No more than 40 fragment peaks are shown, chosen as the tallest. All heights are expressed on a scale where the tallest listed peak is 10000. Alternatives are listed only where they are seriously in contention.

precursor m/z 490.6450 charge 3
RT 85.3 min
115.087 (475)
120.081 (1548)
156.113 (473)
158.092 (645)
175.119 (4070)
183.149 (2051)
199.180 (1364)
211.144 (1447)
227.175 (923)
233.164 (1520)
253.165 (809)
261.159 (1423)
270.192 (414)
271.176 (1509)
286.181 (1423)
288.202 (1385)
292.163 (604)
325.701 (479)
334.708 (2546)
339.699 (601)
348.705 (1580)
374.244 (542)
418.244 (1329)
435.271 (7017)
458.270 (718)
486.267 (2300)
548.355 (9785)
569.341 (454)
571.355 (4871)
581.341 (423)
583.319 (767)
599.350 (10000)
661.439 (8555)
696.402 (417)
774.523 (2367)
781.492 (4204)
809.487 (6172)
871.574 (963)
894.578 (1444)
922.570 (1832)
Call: LRESLPLLIFLR
Reliability: 99%
Alternatives: n/a
Modified residues: none | Formula: C70H120N18O16 | Bond coverage: 9 of 11 | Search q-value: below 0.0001 | Species: Drosophila melanogaster | Order not fixed by the main ion series: L1-R2, E3-S4
Peak assignments: {"599.350": "b(5)", "548.355": "y(4)", "661.439": "y(5)", "435.271": "y(3)", "809.487": "b(7)", "571.355": "a(5)", "781.492": "a(7)", "175.119": "y(1)", "774.523": "y(6)", "486.267": "b(4)", "183.149": "internal-LP-28", "922.570": "b(8)", "348.705": "b(6)^2", "120.081": "immonium F", "233.164": "internal-IF-28", "271.176": "y(2)-17", "211.144": "internal-LP", "894.578": "a(8)", "261.159": "internal-IF", "288.202": "y(2)", "199.180": "internal-LL-28", "418.244": "y(3)-17", "871.574": "y(7)", "227.175": "internal-LL", "253.165": "b(2)-17", "458.270": "a(4)", "158.092": "y(1)-17", "339.699": "b(6)-18^2", "374.244": "internal-LIF", "581.341": "b(5)-18", "696.402": "b(6)", "270.192": "b(2)"}

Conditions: The biological source of the sample is Drosophila melanogaster. Digestion was done with trypsin. The mass spectrometer used was Q Exactive, with HCD as the fragmentation method.